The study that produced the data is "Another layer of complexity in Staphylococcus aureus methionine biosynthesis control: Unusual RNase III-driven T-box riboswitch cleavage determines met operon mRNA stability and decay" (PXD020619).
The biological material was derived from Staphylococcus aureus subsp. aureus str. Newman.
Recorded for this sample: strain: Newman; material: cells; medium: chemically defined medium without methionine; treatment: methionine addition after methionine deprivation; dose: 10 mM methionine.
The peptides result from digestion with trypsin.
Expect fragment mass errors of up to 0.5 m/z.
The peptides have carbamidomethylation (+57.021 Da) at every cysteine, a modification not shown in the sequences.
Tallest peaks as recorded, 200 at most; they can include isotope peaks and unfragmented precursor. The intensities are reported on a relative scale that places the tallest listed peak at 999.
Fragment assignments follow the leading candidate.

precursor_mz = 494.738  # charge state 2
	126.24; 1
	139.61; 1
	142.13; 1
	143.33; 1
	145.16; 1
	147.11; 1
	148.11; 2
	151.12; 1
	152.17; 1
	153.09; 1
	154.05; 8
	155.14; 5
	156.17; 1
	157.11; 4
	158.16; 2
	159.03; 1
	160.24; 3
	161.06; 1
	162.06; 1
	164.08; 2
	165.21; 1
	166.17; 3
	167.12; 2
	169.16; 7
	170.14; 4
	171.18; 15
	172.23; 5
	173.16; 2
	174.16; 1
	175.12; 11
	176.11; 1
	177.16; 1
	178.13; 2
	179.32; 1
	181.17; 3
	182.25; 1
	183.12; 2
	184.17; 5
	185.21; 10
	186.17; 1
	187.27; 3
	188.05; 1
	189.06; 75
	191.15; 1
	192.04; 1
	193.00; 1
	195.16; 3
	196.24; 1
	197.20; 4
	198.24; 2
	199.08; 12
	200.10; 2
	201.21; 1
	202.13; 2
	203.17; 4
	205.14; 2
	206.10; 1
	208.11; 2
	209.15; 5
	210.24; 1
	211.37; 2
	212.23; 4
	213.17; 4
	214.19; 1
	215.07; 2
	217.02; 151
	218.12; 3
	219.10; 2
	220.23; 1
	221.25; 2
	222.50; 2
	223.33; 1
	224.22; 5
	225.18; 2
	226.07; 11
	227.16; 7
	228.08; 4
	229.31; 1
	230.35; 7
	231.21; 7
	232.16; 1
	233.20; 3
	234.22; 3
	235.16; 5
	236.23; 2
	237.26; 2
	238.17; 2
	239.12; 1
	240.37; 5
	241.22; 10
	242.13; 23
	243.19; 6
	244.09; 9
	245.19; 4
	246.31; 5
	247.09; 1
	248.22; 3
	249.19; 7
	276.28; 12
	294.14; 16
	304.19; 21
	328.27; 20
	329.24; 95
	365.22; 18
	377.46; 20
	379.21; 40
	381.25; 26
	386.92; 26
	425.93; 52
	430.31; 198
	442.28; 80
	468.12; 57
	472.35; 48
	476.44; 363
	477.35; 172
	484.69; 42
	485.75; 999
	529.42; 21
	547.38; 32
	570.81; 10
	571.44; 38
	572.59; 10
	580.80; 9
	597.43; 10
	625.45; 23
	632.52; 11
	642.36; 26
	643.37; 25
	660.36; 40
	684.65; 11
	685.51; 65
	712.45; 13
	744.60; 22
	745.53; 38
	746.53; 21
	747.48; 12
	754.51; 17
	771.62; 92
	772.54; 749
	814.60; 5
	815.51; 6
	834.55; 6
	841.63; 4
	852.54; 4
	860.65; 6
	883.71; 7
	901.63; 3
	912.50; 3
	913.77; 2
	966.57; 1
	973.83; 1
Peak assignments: [(242.13, "y2"), (329.24, "y3"), (442.28, "y4"), (571.44, "y5"), (685.51, "y6"), (772.54, "y7"), (386.92, "y7(2+)"), (217.02, "b2"), (304.19, "b3"), (547.38, "b5"), (660.36, "b6"), (529.42, "b5-H2O"), (642.36, "b6-H2O"), (189.06, "a2"), (485.75, "prec-H2O(2+)"), (572.59, "y5 isotope")]
Suggested sequence: SESNEISSK[Label:13C(6)15N(2)] 99%
Monoisotopic mass: 987.4600 Da; Bond coverage: 6 of 8; Source protein: HTH-type transcriptional regulator SarR (sarR, Q7A2M3); Position in protein: 44-52; Protein's organism: Staphylococcus aureus